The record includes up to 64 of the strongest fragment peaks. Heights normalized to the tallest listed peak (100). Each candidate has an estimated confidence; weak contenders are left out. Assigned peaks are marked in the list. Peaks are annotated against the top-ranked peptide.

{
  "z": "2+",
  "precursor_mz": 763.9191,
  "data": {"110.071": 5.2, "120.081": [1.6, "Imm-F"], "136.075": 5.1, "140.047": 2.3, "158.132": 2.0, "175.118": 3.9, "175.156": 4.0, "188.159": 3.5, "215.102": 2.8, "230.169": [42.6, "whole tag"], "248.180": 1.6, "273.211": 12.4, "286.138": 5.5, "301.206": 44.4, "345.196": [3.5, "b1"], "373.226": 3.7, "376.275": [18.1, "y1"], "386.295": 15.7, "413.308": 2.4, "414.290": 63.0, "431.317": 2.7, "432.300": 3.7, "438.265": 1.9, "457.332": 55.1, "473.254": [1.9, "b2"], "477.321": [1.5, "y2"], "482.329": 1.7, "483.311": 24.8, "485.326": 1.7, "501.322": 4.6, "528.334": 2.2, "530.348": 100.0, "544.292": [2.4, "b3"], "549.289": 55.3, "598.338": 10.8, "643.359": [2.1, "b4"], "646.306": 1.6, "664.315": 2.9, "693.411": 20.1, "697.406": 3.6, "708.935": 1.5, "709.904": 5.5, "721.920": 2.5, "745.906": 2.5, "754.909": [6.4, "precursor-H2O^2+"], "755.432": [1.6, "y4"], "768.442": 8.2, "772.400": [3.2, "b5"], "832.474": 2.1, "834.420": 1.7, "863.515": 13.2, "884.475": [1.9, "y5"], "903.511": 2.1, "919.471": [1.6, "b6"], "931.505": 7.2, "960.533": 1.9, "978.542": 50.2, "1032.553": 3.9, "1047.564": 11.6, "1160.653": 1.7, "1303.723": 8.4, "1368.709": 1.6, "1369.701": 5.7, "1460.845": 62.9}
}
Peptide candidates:
1. [TMT6plex]-DQAVEFMTK[TMT6plex] [probable]
Modified residues: a TMT 6/10/11-plex tag on the N-terminus and a TMT 6/10/11-plex tag on K9
Intensity explained: 12%
Cleavages seen: 8 of 8
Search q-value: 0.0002
Residues whose order the peaks leave open: none

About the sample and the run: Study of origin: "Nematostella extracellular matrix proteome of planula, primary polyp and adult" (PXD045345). Sampled organism(s): Nematostella vectensis. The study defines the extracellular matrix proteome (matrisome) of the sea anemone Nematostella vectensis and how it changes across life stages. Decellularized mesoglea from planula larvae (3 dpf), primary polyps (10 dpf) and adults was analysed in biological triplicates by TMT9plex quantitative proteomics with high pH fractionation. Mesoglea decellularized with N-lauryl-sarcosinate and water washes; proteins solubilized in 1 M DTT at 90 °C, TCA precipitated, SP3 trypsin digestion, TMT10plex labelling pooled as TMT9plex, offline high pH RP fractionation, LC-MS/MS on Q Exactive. Conditions of this sample: material: decellularized mesoglea (extracellular matrix). Enzymatic digestion was performed using trypsin. The mass spectrometer used for acquisition was Q Exactive.